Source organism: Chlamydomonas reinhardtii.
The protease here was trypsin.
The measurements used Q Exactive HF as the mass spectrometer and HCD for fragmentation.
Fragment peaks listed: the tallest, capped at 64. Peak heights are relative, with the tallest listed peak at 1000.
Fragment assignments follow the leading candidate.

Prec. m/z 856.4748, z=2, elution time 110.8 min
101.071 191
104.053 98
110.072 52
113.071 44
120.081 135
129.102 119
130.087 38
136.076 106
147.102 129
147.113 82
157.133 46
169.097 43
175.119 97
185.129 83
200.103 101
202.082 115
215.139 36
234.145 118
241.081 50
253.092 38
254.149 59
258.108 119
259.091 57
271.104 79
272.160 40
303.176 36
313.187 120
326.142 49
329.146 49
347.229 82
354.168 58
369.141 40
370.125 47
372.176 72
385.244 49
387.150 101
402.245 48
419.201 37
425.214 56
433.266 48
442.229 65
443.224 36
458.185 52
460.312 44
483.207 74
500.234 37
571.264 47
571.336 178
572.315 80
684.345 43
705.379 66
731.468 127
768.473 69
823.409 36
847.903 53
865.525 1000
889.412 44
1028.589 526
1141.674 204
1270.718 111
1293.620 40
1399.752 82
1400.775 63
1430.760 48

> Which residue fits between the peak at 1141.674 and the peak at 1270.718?
The gap amounts to 129.044; the matching residue is glutamate (E) at residue mass 129.043.

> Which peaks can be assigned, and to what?
101.071 -> immonium Q | 136.076 -> immonium Y | 157.133 -> a2 | 175.119 -> y1 | 185.129 -> b2 | 200.103 -> internal AQ | 241.081 -> internal EE-18 | 258.108 -> internal QE | 259.091 -> internal EE | 303.176 -> y3 | 313.187 -> b3 | 329.146 -> internal AQE | 354.168 -> internal EEI-18 | 369.141 -> internal QEE-18 | 372.176 -> internal EEI | 387.150 -> internal QEE | 402.245 -> y4 | 433.266 -> y9^2 | 442.229 -> b4 | 458.185 -> internal AQEE | 500.234 -> internal QEEI | 571.264 -> b5 | 571.336 -> y11^2 | 768.473 -> y8 | 865.525 -> y9 | 1028.589 -> y10 | 1141.674 -> y11 | 1270.718 -> y12 | 1399.752 -> y13

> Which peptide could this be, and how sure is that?
1) LAQEEIYPPVAVVAGR (confidence 0.99)